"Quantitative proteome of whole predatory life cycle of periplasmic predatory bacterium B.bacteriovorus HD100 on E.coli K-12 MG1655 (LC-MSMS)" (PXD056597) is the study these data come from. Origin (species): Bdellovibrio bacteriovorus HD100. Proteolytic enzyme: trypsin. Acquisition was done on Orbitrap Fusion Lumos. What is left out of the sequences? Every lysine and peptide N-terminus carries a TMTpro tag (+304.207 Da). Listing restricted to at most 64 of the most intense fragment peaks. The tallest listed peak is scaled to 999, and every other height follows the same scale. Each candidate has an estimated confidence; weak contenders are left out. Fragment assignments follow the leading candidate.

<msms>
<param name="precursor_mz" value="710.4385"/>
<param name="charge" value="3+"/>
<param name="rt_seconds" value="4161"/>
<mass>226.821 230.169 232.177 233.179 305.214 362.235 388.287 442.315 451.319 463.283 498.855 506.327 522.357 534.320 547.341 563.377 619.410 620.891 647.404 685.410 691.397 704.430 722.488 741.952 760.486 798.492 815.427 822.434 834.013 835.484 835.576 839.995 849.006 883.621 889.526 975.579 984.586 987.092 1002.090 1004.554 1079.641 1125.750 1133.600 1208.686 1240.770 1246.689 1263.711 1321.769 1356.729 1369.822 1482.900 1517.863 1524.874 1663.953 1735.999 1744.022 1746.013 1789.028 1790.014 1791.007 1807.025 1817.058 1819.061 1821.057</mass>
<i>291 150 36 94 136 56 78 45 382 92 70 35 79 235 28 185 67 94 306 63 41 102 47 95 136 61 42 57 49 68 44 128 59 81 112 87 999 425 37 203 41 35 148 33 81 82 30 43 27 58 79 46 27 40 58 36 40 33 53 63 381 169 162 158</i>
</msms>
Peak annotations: y1 +K = 451.319 | y2 +K = 883.621 | y2 2+ = 442.315 | y3 2+ +L = 498.855 | y4 +E = 1125.750 | y4 2+ = 563.377 | y5 +D = 1240.770 | y5 2+ = 620.891 | y6 +E = 1369.822 | y6 2+ = 685.410 | y7 +L = 1482.900 | y7 2+ = 741.952 | y8 2+ +I = 798.492 | y9 2+ +A = 834.013 | b1 +G = 362.235 | b2 +T = 463.283 | b3 +A = 534.320 | b4 +I = 647.404 | b5 +L = 760.486 | b6 +E = 889.526 | b7 +D = 1004.554 | b8 +E = 1133.600 | b9 +L = 1246.689 | b10 2+ +K = 839.995 | a3 = 506.327 | a4 = 619.410 | precursor-H2O 3+ = 704.430 | whole tag = 305.214
Peptide: GTAILEDELKK
Assignment confidence: confident, 99%
Modified residues: only the fixed ones
Elemental formula: C77[13C]21H168N16[15N]6O28
Theoretical neutral mass: 2128.2925 Da
Mass error: +0.5 ppm
Matched intensity: 44%
Bonds covered: 10 of 10
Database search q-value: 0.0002
Protein: Alanine--tRNA ligase (alaS, P61698)
Position in protein: 378-388
Observed mass: 2128.294 Da